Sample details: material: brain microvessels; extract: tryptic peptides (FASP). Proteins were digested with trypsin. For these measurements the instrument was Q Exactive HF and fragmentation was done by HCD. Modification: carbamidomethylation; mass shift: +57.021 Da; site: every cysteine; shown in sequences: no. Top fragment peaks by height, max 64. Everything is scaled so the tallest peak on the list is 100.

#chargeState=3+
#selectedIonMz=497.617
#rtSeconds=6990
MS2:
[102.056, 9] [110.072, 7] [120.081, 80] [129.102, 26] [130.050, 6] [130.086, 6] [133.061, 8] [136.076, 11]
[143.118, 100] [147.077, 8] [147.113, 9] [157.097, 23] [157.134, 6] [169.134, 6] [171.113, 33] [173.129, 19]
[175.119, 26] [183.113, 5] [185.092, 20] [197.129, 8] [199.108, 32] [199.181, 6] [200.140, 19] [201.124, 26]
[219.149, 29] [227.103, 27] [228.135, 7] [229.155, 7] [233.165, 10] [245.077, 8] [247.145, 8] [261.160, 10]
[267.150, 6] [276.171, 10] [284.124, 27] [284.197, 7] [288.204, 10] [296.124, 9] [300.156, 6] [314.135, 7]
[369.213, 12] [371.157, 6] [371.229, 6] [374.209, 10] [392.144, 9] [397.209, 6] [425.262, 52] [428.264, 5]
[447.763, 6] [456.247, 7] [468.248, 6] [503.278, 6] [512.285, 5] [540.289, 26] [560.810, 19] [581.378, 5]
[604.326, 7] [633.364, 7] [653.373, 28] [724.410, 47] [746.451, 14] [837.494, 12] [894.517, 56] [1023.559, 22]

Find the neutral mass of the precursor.
1489.829 Da. Working: subtract the proton mass 1.00728 from the m/z, then multiply by 3.

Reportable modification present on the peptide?
None to report.

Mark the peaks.
102.056 is imm E | 110.072 is imm H | 143.118 is a2 | 157.097 is int. SP-CO | 171.113 is b2 | 173.129 is int. IS-CO | 175.119 is y1 | 183.113 is int. IS-H2O | 185.092 is int. SP | 199.108 is int. PE-CO | 201.124 is int. IS | 227.103 is int. PE | 284.124 is int. PEG | 284.197 is b3 | 288.204 is y2 | 296.124 is int. SPE-H2O | 300.156 is int. EGL | 314.135 is int. SPE | 371.157 is int. SPEG | 371.229 is b4 | 397.209 is int. PEGL | 425.262 is y3 | 447.763 is y8++ | 468.248 is int. PEGLA | 503.278 is y9-H2O++ | 512.285 is y9++ | 540.289 is y4 | 560.810 is y10++ | 604.326 is y11++ | 653.373 is y5 | 724.410 is y6 | 837.494 is y7 | 894.517 is y8 | 1023.559 is y9

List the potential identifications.
  GLISPEGLAIDHIR	0.99

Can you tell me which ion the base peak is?
The identity of the m/z 143.118 peak is a2: the first 2 residues (GL), charge 1+, minus CO.

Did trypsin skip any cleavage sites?
Zero.

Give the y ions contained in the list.
y1, y2, y3, y4, y5, y6, y7, y8, y9, y10 and y11.

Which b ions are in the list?
b2, b3 and b4.